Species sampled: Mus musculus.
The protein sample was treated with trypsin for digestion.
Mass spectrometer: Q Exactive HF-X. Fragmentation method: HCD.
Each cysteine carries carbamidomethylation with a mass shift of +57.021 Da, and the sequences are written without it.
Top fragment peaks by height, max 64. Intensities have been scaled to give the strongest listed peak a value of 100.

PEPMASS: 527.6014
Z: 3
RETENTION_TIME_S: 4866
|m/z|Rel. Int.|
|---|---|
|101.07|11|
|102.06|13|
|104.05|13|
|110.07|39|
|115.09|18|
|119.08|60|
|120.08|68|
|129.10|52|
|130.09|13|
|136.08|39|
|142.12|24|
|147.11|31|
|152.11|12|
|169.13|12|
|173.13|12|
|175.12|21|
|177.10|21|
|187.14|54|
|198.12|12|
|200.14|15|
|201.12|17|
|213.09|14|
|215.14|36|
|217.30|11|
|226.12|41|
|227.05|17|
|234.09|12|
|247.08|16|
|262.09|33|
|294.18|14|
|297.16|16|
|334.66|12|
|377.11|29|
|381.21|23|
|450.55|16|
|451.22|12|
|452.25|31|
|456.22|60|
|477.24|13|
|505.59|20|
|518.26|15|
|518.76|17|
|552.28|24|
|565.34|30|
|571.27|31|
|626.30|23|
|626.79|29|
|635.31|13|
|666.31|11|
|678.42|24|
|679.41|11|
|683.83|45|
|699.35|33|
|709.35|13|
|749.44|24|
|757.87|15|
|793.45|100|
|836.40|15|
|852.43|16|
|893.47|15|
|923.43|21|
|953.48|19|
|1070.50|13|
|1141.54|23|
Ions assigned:
imm F	120.08
y(11)+++	456.22
a(2)	187.14
y(11)++	683.83
y(3)++	226.12
imm H	110.07
b(2)	215.14
y(5)	699.35
y(9)++	571.27
y(10)-NH3++	626.79
y(4)	552.28
y(9)	1141.54
y(10)-H2O++	626.30
y(1)	175.12
y(7)	923.43
y(6)	836.40
b(3)-H2O	294.18
imm E	102.06
y(10)++	635.31
y(8)	1070.50
y(3)	451.22
imm Q	101.07
Ranking: {"LTPQAFSHFTFER": 0.99}
Modified residues: none; Monoisotopic mass: 1579.7783 Da; Error: +2.6 ppm; Bonds covered: 10 of 12; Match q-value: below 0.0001
Apparently also in the isolation window: TCDLLASFK [z=2] - y(1) 147.11, b(2) 262.09, b(3) 377.11, y(3) 381.21, y(4) 452.25, y(5) 565.34, y(6) 678.42, y(7) 793.45, y(8) 953.48